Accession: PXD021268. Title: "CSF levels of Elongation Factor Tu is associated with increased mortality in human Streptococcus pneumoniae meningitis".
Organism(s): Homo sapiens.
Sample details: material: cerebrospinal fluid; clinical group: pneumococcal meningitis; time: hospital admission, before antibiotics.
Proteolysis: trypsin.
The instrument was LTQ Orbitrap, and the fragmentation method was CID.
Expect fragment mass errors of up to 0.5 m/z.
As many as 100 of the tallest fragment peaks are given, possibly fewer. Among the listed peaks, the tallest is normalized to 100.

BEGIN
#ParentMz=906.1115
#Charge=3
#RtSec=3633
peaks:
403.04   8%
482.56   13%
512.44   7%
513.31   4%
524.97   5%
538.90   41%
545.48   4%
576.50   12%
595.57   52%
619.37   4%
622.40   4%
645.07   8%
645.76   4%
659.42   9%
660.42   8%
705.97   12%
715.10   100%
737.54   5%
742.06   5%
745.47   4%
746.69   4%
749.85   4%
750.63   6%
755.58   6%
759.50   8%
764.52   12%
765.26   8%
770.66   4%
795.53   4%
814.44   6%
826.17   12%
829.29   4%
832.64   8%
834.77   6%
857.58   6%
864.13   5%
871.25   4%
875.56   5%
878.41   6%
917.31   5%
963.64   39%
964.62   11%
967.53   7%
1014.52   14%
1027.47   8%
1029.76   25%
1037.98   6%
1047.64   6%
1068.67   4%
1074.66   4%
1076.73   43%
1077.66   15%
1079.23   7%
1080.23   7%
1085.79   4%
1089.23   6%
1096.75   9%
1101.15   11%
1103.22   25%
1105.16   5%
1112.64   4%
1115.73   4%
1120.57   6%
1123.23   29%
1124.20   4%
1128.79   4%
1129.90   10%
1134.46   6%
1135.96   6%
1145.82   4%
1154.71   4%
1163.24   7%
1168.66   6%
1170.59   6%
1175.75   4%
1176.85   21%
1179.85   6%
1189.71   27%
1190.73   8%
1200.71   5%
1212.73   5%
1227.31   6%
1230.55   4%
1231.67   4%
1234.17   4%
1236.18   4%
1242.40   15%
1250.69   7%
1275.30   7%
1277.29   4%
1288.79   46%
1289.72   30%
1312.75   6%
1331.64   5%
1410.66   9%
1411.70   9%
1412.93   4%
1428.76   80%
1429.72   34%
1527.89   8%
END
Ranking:
1. [+57.0215]-FNRPFLMIIVPTDTQNIFFMSK: leaning, 65%
2. something unlisted: doubtful, 35%
Peak labels: 512.44: y4; 659.42: y5; 1014.52: y8; 1115.73: y9; 1230.55: y10; 1331.64: y11; 1428.76: y12; 715.10: y12++; 1527.89: y13; 764.52: y13++; 963.64: b7; 482.56: b7++; 1076.73: b8; 538.90: b8++; 1189.71: b9; 595.57: b9++; 1288.79: b10; 645.07: b10++; 1029.76: b17++; 1103.22: b18++; 1176.85: b19++; 1242.40: b20++; 1411.70: y12-NH3; 705.97: y12-H2O++; 964.62: b7 isotope; 1077.66: b8 isotope; 1231.67: y10 isotope; 1289.72: b10 isotope; 1429.72: y12 isotope